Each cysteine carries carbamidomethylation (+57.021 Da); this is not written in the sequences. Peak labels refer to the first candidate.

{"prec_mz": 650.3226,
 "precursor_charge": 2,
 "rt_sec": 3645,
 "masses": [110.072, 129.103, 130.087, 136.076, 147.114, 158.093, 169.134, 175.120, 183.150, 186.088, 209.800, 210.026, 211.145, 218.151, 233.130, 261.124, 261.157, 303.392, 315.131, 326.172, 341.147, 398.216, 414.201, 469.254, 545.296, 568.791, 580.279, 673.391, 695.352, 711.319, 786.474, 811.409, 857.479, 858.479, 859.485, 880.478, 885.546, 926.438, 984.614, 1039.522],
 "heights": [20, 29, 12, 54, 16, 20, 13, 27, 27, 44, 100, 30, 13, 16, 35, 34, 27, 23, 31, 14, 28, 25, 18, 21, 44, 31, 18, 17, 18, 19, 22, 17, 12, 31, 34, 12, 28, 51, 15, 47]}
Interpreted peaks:
147.114  y1
261.157  y2
398.216  y3
469.254  y4
811.409  y7
926.438  y8
1039.522  y9
568.791  y10++
261.124  b2
129.103  y1-H2O
130.087  y1-NH3
233.130  a2
326.172  int(PLD)
414.201  int(ENVA)
110.072  Imm-H
136.076  Imm-Y
Interpretation: YPLDENVAHNK 0.99
PTMs: none
Formula: C57H86N16O19
Mass error: +3.9 ppm
Bonds covered: 8 of 10
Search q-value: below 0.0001
Observed mass: 1298.631 Da
Stretches of unproven order: E5-V7

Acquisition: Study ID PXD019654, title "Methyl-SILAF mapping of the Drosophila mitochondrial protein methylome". Origin (species): Drosophila melanogaster. Digestion was done with trypsin. The spectra were recorded with HCD fragmentation.